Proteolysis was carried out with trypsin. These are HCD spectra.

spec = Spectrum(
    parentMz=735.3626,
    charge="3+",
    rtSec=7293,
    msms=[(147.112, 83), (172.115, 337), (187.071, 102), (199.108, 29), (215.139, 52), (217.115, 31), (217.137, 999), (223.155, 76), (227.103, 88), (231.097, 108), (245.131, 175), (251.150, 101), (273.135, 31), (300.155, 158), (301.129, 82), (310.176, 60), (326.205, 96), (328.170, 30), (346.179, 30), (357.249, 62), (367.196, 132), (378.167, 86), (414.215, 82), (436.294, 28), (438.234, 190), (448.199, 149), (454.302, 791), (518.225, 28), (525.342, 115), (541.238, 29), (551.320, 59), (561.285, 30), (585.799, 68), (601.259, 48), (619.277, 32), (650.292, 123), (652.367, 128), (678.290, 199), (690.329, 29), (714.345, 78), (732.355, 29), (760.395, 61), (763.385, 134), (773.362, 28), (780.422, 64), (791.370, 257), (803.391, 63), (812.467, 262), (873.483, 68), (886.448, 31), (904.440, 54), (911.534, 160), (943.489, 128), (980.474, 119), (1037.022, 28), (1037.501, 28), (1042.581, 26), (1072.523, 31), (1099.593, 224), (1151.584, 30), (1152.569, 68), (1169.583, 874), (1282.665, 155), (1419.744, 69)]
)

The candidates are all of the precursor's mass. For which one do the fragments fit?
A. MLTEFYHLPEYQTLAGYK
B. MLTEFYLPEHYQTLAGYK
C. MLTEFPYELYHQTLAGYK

Best fit: A
b and y ions matched to peaks: 16 for A, 13 for B and 11 for C.

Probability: 0.99
Ions assigned:
y1: 147.112
y2: 310.176
y3: 367.196
y4: 438.234
y5: 551.320
y6: 652.367
y7: 780.422
y8: 943.489
y9: 1072.523
y10: 1169.583
y11: 1282.665
y12: 1419.744
y16^2: 980.474
y17^2: 1037.022
b2: 245.131
b3: 346.179
y10-18: 1151.584
y10-17: 1152.569
b3-18: 328.170
a2: 217.137
int. PE-28: 199.108
int. LT: 215.139
int. HL-28: 223.155
int. PE: 227.103
int. TE: 231.097
int. HL: 251.150
int. YH-28: 273.135
int. YH: 301.129
int. TEF: 378.167
int. YHL: 414.215
int. FYH: 448.199
int. PEYQ: 518.225
int. FYHL: 561.285
int. PEYQTL: 732.355